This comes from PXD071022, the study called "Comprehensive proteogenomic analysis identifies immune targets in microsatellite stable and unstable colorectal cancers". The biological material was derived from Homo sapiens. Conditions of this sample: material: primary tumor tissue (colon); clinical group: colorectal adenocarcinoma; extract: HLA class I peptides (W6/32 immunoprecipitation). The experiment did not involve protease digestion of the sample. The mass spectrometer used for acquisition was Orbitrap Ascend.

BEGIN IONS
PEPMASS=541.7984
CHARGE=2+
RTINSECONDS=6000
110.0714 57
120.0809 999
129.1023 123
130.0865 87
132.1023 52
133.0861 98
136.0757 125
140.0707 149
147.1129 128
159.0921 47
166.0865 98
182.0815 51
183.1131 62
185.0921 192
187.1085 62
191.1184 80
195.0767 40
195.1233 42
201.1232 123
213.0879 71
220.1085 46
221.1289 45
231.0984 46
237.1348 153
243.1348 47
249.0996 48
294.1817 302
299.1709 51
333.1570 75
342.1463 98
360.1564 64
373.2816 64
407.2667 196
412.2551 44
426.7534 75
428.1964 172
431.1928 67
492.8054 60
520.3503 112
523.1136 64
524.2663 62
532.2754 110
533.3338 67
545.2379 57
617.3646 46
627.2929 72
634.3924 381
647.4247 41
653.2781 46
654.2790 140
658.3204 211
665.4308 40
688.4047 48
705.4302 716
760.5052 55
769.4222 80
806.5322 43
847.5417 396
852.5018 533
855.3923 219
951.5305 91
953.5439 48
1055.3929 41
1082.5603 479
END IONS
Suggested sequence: ETFANIIFK
Certainty: 99%
Close rivals: none close
Mods: none | Formula: C52H79N11O14 | Calculated monoisotopic mass: 1081.5808 Da | Precursor error: +1.3 ppm | Matched intensity: 52% | Species: Homo sapiens
Ion assignments:
147.1129	y1
294.1817	y2
407.2667	y3
520.3503	y4
634.3924	y5
705.4302	y6
852.5018	y7
426.7534	y7^2
953.5439	y8
231.0984	b2
129.1023	y1-H2O
130.0865	y1-NH3
617.3646	y5-NH3
688.4047	y6-NH3
213.0879	b2-H2O
360.1564	b3-H2O
431.1928	b4-H2O
545.2379	b5-H2O
658.3204	b6-H2O
299.1709	int. ANI
333.1570	int. FAN
412.2551	int. ANII
120.0809	F immonium